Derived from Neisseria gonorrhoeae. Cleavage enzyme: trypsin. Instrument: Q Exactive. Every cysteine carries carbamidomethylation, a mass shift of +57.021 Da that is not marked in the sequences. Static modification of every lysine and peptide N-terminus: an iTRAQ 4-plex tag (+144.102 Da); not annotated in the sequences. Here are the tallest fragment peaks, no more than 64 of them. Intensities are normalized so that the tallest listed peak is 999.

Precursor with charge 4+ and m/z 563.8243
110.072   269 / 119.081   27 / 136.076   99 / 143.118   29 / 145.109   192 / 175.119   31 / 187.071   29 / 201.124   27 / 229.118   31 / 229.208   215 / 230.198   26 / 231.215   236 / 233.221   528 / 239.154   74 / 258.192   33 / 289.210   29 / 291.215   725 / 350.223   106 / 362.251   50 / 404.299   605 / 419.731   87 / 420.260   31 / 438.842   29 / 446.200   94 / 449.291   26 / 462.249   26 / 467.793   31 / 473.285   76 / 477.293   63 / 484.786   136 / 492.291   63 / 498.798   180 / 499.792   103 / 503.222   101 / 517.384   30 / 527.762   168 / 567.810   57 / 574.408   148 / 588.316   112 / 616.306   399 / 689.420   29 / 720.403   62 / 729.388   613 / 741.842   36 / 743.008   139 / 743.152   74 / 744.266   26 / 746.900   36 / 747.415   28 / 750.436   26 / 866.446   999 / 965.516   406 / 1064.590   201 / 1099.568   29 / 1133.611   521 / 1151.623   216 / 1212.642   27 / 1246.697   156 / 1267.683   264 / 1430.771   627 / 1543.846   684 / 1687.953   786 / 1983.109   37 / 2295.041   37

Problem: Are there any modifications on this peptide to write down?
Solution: No, nothing to report.

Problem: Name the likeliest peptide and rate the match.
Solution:
  ADDGLIHVVSLLDADGLIK (confidence 0.99)

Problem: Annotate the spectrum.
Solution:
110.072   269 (immonium H) / 119.081   27 (unassigned) / 136.076   99 (unassigned) / 143.118   29 (unassigned) / 145.109   192 (intact tag) / 175.119   31 (unassigned) / 187.071   29 (int DA) / 201.124   27 (int SL) / 229.118   31 (int LD) / 229.208   215 (unassigned) / 230.198   26 (unassigned) / 231.215   236 (unassigned) / 233.221   528 (unassigned) / 239.154   74 (unassigned) / 258.192   33 (unassigned) / 289.210   29 (unassigned) / 291.215   725 (y1) / 350.223   106 (unassigned) / 362.251   50 (unassigned) / 404.299   605 (y2) / 419.731   87 (unassigned) / 420.260   31 (unassigned) / 438.842   29 (unassigned) / 446.200   94 (b3) / 449.291   26 (unassigned) / 462.249   26 (unassigned) / 467.793   31 (unassigned) / 473.285   76 (unassigned) / 477.293   63 (unassigned) / 484.786   136 (unassigned) / 492.291   63 (unassigned) / 498.798   180 (unassigned) / 499.792   103 (unassigned) / 503.222   101 (b4) / 517.384   30 (y3) / 527.762   168 (unassigned) / 567.810   57 (unassigned) / 574.408   148 (y4) / 588.316   112 (unassigned) / 616.306   399 (b5) / 689.420   29 (unassigned) / 720.403   62 (unassigned) / 729.388   613 (b6) / 741.842   36 (unassigned) / 743.008   139 (unassigned) / 743.152   74 (unassigned) / 744.266   26 (unassigned) / 746.900   36 (b13 2+) / 747.415   28 (unassigned) / 750.436   26 (unassigned) / 866.446   999 (b7) / 965.516   406 (b8) / 1064.590   201 (b9) / 1099.568   29 (unassigned) / 1133.611   521 (b10-H2O) / 1151.623   216 (b10) / 1212.642   27 (unassigned) / 1246.697   156 (b11-H2O) / 1267.683   264 (unassigned) / 1430.771   627 (unassigned) / 1543.846   684 (unassigned) / 1687.953   786 (unassigned) / 1983.109   37 (unassigned) / 2295.041   37 (unassigned)

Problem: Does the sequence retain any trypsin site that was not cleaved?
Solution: The peptide contains none.

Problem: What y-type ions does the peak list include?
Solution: y1, y2, y3 and y4.

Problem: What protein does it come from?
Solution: Antibiotic resistance efflux pump component (abgT, A0AB74EAL2), residues 63 to 81 (other genes whose proteins hold it: 3).